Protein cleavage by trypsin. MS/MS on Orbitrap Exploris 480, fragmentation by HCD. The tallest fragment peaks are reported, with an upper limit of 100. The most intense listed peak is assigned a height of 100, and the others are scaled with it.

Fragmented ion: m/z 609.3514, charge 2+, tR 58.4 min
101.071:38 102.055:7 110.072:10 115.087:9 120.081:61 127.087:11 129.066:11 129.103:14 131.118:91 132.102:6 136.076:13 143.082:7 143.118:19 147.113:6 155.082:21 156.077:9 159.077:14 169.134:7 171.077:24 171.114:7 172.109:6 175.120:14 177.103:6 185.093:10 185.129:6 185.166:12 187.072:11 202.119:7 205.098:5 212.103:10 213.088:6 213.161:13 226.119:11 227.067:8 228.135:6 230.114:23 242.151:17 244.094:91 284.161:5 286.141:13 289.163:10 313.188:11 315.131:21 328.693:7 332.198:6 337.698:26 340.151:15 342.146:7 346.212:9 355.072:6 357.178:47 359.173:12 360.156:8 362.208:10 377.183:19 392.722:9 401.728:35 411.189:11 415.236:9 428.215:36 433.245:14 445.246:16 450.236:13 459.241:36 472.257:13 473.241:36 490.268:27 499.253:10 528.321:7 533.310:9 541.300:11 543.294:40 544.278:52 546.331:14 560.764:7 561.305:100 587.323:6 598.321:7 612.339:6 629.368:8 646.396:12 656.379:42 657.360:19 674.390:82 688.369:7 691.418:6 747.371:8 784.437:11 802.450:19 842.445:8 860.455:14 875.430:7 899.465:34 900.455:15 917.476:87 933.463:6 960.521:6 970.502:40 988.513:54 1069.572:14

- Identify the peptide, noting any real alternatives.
  1. QTFLALQNAVL | 0.99

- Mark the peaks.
  101.071 [a1], 120.081 [immonium F], 132.102 [y1], 202.119 [a2], 212.103 [b2-H2O], 213.088 [b2-NH3], 213.161 [y2-H2O], 230.114 [b2], 313.188 [int ALQ], 332.198 [int FLA], 359.173 [b3-H2O], 360.156 [b3-NH3], 362.208 [int TFL], 377.183 [b3], 433.245 [int TFLA], 472.257 [b4-H2O], 473.241 [b4-NH3], 490.268 [b4], 533.310 [a5], 543.294 [b5-H2O], 544.278 [b5-NH3], 561.305 [b5], 646.396 [a6], 656.379 [b6-H2O], 657.360 [b6-NH3], 674.390 [b6], 784.437 [b7-H2O], 802.450 [b7], 899.465 [b8-NH3], 970.502 [b9-NH3], 1069.572 [b10-NH3]

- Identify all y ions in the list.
  y1.

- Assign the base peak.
  The peak at m/z 561.305 is b5: the first 5 residues (QTFLA), charge 1+.